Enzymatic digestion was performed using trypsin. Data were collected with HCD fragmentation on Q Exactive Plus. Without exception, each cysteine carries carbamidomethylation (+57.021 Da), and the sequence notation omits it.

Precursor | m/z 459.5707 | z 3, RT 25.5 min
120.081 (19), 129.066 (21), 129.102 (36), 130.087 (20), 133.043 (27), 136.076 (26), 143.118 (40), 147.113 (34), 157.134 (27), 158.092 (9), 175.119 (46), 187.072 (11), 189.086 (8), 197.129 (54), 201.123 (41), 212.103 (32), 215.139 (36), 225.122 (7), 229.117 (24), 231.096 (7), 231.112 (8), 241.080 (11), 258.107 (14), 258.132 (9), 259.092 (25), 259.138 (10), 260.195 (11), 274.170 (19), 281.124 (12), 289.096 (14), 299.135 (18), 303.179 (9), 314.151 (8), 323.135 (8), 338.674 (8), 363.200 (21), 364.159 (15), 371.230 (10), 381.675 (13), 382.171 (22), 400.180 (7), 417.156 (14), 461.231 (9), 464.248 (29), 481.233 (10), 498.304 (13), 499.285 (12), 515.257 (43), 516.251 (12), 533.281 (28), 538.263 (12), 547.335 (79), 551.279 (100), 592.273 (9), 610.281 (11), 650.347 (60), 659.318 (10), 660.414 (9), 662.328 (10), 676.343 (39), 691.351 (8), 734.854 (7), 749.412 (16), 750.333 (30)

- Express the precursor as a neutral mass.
  1375.690 Da, the result of (m/z minus 1.00728) times 3.

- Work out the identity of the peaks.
  175.119 y1, 363.200 y3, 464.248 y4, 551.279 y5, 650.347 y6, 749.412 y7, 229.117 b2, 158.092 y1-17, 259.138 y2-17, 610.281 b6-18, 201.123 a2, 281.124 internal-PNS-18, 299.135 internal-PNS, 400.180 internal-PNST

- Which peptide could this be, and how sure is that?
  VEPNSTVVSTSTR 0.99

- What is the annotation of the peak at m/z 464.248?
  The peak at m/z 464.248 is y4: the last 4 residues (TSTR), charge 1+.